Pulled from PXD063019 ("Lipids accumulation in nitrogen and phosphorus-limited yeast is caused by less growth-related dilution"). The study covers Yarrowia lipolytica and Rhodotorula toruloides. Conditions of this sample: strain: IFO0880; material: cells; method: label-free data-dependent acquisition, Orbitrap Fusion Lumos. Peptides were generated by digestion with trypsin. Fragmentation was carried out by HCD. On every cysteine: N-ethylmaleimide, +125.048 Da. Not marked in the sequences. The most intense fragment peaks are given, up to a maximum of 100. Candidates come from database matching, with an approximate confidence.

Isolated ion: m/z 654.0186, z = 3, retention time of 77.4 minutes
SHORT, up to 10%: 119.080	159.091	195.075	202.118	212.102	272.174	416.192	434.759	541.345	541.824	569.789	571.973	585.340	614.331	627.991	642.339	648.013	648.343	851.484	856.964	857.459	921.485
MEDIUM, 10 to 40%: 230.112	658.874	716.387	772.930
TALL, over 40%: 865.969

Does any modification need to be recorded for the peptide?
None.

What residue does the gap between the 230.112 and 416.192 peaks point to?
The gap amounts to 186.080; the matching residue is tryptophan (W) at residue mass 186.079.

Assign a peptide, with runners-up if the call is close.
TQWLDFSTLGNRPLVGR, probability 0.99

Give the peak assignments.
Imm-W (159.091), a(2)+ (202.118), b(2)-H2O+ (212.102), b(2)+ (230.112), b(3)+ (416.192), y(8)++ (434.759), y(5)+ (541.345), y(10)++ (541.824), y(11)++ (585.340), prec-H2O+++ (648.013), prec-NH3+++ (648.343), y(12)++ (658.874), y(13)++ (716.387), y(14)++ (772.930), y(8)-NH3+ (851.484), y(15)-H2O++ (856.964), y(15)-NH3++ (857.459), y(15)++ (865.969), y(16)-NH3++ (921.485)

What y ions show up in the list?
y5, y8, y10, y11, y12, y13, y14 and y15.

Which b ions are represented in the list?
b2 and b3.

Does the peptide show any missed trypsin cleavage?
The peptide contains none.

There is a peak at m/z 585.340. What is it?
The annotation at m/z 585.340 is y(11)++, which stands for the last 11 residues (STLGNRPLVGR), charge 2+.